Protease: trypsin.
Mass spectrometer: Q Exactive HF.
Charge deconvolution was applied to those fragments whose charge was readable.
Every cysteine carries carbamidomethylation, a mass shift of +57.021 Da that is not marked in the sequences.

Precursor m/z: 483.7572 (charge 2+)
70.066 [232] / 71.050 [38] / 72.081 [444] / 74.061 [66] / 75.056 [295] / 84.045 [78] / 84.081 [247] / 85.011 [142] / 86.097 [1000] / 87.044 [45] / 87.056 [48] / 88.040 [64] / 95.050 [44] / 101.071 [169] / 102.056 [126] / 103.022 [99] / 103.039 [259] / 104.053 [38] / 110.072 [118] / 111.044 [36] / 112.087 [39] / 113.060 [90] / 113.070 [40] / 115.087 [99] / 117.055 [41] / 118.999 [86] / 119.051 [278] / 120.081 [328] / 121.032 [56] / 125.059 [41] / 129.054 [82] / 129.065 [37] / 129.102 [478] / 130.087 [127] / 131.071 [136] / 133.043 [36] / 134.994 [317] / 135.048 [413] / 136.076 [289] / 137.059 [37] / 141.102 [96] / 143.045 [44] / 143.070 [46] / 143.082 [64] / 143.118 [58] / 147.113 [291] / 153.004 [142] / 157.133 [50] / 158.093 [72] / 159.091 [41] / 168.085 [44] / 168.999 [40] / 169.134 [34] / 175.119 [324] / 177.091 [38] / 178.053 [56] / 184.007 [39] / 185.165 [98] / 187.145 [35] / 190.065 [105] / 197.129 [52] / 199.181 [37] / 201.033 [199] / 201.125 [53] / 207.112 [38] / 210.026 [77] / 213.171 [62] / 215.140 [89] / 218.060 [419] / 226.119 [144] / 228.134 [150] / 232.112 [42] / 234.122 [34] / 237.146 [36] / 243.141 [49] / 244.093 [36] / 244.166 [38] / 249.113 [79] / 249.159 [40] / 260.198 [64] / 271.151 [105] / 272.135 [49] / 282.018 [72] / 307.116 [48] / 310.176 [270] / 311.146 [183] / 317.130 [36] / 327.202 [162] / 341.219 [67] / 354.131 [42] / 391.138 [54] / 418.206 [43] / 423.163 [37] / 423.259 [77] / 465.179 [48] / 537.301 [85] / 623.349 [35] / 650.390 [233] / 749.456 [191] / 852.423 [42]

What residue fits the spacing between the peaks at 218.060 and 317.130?
It works out to 99.070, which fits valine (V) (residue mass 99.068).

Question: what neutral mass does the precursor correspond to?
Multiplying (m/z − 1.00728) by 2 gives a neutral mass of 965.500 Da.

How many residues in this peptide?
Its length is 8 residues.

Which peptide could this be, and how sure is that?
{"GCVLNLYK": 0.99}

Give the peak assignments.
147.113 -> y1 | 310.176 -> y2 | 423.259 -> y3 | 537.301 -> y4 | 650.390 -> y5 | 749.456 -> y6 | 218.060 -> b2 | 317.130 -> b3 | 129.102 -> y1-18 | 130.087 -> y1-17 | 190.065 -> a2 | 327.202 -> VLN internal | 341.219 -> LNL internal | 72.081 -> imm V | 84.081 -> imm K-17 | 86.097 -> imm L/I | 87.056 -> imm N | 133.043 -> imm C(cam) | 136.076 -> imm Y

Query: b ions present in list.
b2 and b3.

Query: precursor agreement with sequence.
m/z calculated: 483.7575. Resulting error: -0.6 ppm.